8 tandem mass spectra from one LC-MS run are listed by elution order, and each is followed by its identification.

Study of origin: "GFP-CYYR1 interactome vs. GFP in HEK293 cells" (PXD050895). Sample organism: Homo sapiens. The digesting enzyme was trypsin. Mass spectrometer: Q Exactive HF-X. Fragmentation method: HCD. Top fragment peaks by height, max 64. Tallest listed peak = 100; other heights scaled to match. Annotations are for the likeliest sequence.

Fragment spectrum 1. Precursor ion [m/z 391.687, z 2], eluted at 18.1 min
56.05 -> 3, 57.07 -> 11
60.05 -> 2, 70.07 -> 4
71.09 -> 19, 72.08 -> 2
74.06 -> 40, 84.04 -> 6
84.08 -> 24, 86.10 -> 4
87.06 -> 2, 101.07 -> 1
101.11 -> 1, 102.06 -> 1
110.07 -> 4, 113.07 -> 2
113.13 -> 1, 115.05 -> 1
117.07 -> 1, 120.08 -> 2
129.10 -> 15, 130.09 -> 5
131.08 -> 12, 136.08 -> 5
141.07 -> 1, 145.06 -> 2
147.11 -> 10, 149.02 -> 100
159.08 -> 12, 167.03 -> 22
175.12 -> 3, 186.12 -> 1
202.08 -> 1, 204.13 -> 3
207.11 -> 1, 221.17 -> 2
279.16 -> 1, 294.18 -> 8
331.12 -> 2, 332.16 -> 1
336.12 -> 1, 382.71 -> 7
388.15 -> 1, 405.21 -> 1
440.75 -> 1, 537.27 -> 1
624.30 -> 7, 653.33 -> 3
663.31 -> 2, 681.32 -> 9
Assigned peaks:
  147.11 y1 +K
  294.18 y2 +F
  537.27 y4 +NE
  624.30 y5 +S
  681.32 y6 +G
  159.08 b2 +TG
  129.10 y1-H2O
  130.09 y1-NH3
  405.21 y3-H2O
  663.31 y6-H2O
  332.16 y6-H2O++
  141.07 b2-H2O
  74.06 a1
  131.08 a2
  331.12 SNE internal
  60.05 imm(S)
  84.04 imm(E-H2O)
  84.08 imm(K-NH3)
  87.06 imm(N)
  101.11 imm(K)
  102.06 imm(E)
  120.08 imm(F)
Sequences that fit:
- TGSNEFK	99%
Theoretical neutral mass: 781.3606 Da
Explained intensity: 44%
Precursor neutral mass: 781.359 Da

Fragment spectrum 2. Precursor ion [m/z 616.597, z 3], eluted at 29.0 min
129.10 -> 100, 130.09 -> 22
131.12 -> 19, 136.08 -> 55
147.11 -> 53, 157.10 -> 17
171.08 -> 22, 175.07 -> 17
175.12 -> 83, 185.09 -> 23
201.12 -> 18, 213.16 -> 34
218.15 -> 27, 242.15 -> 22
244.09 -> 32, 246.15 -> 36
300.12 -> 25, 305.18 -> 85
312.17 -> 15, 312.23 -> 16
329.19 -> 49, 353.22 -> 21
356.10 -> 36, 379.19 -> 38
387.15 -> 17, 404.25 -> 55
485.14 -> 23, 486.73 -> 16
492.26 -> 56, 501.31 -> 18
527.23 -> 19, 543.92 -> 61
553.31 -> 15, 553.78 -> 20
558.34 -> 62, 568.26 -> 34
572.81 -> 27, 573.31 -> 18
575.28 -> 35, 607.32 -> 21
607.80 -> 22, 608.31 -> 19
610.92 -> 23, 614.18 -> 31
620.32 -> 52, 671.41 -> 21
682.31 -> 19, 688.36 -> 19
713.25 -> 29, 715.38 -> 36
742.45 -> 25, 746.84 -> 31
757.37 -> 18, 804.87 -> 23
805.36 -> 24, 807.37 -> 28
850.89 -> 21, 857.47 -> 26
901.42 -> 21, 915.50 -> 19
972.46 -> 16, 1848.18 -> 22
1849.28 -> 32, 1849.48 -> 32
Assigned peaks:
  175.12 y1 +R
  329.19 y3 +PG
  492.26 y4 +Y
  620.32 y5 +Q
  757.37 y6 +H
  379.19 y6++
  901.42 y8 +GS
  972.46 y9 +A
  486.73 y9++
  568.26 y10++ +Y
  682.31 y12++ +EV
  746.84 y13++ +E
  543.92 y14+++ +H
  356.10 b3 +DCH
  485.14 b4 +E
  614.18 b5 +E
  713.25 b6 +V
  312.17 y3-NH3
  610.92 precursor-NH3+++
  136.08 imm(Y)
Sequences that fit:
- DCHEEVYAGSHQYPGR	99%
Theoretical neutral mass: 1846.7693 Da
Explained intensity: 36%
Precursor neutral mass: 1846.769 Da

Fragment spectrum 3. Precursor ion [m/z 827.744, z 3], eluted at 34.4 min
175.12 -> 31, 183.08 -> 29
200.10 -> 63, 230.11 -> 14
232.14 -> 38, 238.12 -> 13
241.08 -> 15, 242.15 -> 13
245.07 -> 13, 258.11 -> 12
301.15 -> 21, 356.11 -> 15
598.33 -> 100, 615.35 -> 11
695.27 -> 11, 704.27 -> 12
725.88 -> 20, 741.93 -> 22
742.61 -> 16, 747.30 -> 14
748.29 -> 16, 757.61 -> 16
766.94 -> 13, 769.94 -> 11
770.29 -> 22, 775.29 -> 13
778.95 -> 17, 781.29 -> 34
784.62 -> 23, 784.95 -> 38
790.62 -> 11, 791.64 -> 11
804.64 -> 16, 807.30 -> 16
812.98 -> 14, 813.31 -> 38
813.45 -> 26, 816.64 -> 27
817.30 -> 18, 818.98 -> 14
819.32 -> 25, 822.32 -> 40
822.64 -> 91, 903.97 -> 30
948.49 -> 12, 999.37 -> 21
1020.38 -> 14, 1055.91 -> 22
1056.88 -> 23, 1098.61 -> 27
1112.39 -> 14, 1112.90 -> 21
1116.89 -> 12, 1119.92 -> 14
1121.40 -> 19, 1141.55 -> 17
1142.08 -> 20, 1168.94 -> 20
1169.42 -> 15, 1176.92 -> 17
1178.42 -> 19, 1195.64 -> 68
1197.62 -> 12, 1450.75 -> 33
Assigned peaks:
  175.12 y1 +R
  615.35 y6
  813.45 y8 +PT
  1098.61 y11 +PST
  1195.64 y12 +P
  598.33 y12++
  1450.75 y15 +PSA
  725.88 y15++
  903.97 y19++
  1141.55 y24++
  200.10 b2 +AQ
  301.15 b3 +T
  183.08 b2-NH3
Sequences that fit:
- AQTSTDAPTSAPSAPPSTPTPSAGKR	90%
Theoretical neutral mass: 2480.2143 Da
Explained intensity: 32%
Precursor neutral mass: 2480.210 Da

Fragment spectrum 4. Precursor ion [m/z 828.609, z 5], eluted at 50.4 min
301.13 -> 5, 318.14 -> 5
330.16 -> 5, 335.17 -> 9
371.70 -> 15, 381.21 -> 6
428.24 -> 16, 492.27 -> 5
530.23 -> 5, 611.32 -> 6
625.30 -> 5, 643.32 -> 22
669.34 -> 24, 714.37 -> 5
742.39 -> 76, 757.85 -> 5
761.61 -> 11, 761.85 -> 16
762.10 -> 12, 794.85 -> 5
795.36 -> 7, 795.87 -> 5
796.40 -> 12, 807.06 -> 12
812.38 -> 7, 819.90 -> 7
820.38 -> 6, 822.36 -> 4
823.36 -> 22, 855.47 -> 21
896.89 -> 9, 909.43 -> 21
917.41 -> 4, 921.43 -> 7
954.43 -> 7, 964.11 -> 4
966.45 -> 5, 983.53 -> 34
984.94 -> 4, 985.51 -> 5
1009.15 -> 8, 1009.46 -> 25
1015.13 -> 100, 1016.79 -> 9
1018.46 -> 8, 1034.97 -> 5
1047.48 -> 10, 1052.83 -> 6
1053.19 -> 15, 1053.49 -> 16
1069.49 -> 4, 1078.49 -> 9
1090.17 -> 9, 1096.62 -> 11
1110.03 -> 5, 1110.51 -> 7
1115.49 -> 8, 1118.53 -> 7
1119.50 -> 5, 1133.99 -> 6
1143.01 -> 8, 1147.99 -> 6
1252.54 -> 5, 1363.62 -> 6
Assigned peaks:
  611.32 y5
  1115.49 y10
  1252.54 y11 +H
  917.41 y16++
  1018.46 y18++ +TT
  1118.53 y20++ +TV
  1363.62 y24++
  909.43 y24+++
  1015.13 y27+++ +PGY
  1052.83 y28+++ +L
  301.13 b2 +HY
  530.23 b4 +QT
  643.32 b5 +L
  742.39 b6 +V
  371.70 b6++
  855.47 b7 +I
  428.24 b7++
  983.53 b8 +Q
  492.27 b8++
  1096.62 b9 +L
  1009.46 y18-H2O++
  1110.03 y20-NH3++
  625.30 b5-H2O
  318.14 PGY internal
Sequences that fit:
- HYQTLVIQLPGYPQHQTVTTTEITHHGTCQDVNHNK	90%
Theoretical neutral mass: 4138.0079 Da
Explained intensity: 55%
Precursor neutral mass: 4138.009 Da

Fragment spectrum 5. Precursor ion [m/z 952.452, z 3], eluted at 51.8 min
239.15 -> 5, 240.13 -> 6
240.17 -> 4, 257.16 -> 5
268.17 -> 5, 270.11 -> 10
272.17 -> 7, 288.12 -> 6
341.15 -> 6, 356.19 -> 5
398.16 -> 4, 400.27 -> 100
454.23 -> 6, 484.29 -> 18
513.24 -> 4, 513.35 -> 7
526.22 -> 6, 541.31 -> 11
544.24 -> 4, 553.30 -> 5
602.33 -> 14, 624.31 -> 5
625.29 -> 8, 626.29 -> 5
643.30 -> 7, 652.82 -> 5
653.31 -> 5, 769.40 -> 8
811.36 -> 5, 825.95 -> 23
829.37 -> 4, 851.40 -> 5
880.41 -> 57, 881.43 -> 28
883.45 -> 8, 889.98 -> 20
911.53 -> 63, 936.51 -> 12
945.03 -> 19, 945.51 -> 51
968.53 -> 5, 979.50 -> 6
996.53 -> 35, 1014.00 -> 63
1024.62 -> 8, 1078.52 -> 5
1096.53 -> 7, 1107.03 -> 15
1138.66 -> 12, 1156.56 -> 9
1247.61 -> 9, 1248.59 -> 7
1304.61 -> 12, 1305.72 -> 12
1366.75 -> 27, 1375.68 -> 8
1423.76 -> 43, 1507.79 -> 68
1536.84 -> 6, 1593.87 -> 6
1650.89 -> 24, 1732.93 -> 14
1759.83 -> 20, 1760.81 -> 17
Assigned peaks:
  272.17 y2 +PR
  513.35 y4 +KL
  1247.61 y12
  624.31 y12++
  1304.61 y13 +G
  652.82 y13++
  1759.83 y18
  880.41 y18++
  1014.00 y21++ +PGI
  1078.52 y22++ +E
  1107.03 y23++ +G
  1156.56 y24++ +V
  288.12 b3 +GTE
  544.24 b6 +AGQ
  643.30 b7 +V
  829.37 b9 +GE
  1096.53 b12 +PGI
  270.11 b3-H2O
  341.15 b4-H2O
  398.16 b5-H2O
  526.22 b6-H2O
  625.29 b7-H2O
  811.36 b9-H2O
  268.17 PGI internal
  356.19 AGQV internal
  653.31 y13++ iso1
Sequences that fit:
- GTEAGQVGEPGIPTGEAGPSCSSASDKLPR	90%
Theoretical neutral mass: 2854.3403 Da
Explained intensity: 29%
Precursor neutral mass: 2854.334 Da

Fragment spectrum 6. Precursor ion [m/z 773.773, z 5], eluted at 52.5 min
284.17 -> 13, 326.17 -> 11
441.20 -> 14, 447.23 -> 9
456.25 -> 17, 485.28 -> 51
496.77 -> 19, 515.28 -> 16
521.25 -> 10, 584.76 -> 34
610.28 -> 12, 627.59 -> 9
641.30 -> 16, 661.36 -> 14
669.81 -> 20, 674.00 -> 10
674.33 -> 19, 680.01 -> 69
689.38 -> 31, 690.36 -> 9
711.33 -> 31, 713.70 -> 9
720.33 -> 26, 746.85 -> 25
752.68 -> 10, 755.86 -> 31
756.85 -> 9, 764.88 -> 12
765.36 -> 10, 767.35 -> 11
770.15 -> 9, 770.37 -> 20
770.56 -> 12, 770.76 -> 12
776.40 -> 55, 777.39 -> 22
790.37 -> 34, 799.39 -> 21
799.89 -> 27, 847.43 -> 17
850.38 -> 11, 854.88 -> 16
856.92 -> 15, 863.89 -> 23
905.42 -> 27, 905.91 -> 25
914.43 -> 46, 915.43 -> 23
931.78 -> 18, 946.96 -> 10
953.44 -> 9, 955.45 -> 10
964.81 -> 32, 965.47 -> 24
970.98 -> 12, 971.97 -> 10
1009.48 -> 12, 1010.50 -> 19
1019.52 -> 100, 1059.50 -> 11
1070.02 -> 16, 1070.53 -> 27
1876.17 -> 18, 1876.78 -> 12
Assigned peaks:
  284.17 y2 +HK
  447.23 y3 +Y
  661.36 y5 +TL
  456.25 y7++ +LH
  856.92 y15++
  970.98 y17++ +LD
  1019.52 y18++ +P
  680.01 y18+++
  1070.02 y19++ +T
  713.70 y19+++
  515.28 b5
  584.76 b11++
  641.30 b12++ +L
  669.81 b13++ +G
  720.33 b14++ +T
  755.86 b15++ +A
  799.39 b16++ +S
  863.89 b17++ +E
  914.43 b18++ +T
  1009.48 y8-NH3
  711.33 b14-H2O++
  746.85 b15-H2O++
  790.37 b16-H2O++
  854.88 b17-H2O++
  905.42 b18-H2O++
  905.91 b18-NH3++
  1010.50 b20-H2O++
  770.37 precursor-NH3^5
  770.56 precursor-NH3^5 iso1
  799.89 b16++ iso1
Sequences that fit:
- KAVTDTHENGDLGTASETPLDDGASKLDDLHTLYHK	90%
Theoretical neutral mass: 3863.8450 Da
Explained intensity: 57%
Precursor neutral mass: 3863.829 Da

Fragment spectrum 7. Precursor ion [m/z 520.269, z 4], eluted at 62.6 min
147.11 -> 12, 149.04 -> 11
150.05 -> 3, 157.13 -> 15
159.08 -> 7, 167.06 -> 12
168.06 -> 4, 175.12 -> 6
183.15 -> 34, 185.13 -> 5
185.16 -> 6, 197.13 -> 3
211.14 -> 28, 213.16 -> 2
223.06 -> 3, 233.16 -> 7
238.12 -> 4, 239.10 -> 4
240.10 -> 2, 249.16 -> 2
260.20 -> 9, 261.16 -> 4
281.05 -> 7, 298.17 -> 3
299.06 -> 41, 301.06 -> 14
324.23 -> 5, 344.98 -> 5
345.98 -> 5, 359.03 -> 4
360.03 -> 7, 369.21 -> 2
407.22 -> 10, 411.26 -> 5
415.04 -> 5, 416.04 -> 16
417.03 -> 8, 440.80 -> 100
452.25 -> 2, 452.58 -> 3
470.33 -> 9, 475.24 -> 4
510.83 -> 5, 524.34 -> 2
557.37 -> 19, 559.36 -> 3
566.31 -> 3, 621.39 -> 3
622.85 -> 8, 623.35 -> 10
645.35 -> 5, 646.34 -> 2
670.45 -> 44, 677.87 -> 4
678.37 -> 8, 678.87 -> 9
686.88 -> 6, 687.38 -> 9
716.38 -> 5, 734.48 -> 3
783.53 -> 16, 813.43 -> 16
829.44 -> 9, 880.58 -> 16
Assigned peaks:
  175.12 y1 +R
  475.24 y3 +YH
  645.35 y5 +GI
  716.38 y6 +A
  813.43 y7 +P
  407.22 y7++
  261.16 b2 +IF
  233.16 a2
Sequences that fit:
- IFMEKGDMVTLPAGIYHR	90%
Theoretical neutral mass: 2077.0489 Da
Explained intensity: 9%
Precursor neutral mass: 2077.047 Da
Looks chimeric with: GTPLISPLIK, 2+, precursor 519.83. Ions: y1 147.11, b2 159.08, y2 260.20, b4 369.21, y4 470.33, y5 557.37, y6 670.45, y7 783.53, y8 880.58

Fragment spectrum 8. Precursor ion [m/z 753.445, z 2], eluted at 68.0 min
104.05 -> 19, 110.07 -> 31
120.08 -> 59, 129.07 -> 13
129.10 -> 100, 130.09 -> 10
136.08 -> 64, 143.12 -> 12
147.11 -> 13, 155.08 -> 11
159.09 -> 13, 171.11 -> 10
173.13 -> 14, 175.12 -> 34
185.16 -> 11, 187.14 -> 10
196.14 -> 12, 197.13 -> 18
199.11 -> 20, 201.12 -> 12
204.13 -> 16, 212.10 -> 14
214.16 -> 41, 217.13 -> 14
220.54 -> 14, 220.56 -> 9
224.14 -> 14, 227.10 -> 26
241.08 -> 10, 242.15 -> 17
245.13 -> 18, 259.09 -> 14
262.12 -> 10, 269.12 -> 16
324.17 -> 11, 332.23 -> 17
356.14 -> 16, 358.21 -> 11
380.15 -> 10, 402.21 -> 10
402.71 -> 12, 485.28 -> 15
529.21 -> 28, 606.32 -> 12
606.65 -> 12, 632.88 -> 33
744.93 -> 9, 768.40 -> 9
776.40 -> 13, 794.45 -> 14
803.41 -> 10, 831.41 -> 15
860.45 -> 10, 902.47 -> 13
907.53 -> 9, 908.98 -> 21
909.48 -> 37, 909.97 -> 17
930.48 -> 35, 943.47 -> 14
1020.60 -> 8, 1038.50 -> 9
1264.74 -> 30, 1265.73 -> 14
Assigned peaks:
  147.11 y1 +K
  794.45 y6
  907.53 y7 +L
  1020.60 y8 +L
  1264.74 y10 +PF
  632.88 y10++
  242.15 b2 +QL
  129.10 y1-H2O
  130.09 y1-NH3
  224.14 b2-H2O
  214.16 a2
  744.93 precursor-NH3++
  358.21 LPF internal
  485.28 QVTR internal
  120.08 imm(F)
  136.08 imm(Y)
Sequences that fit:
- QLPFLLYQVTRK	90%
Theoretical neutral mass: 1504.8766 Da
Explained intensity: 37%
Precursor neutral mass: 1504.875 Da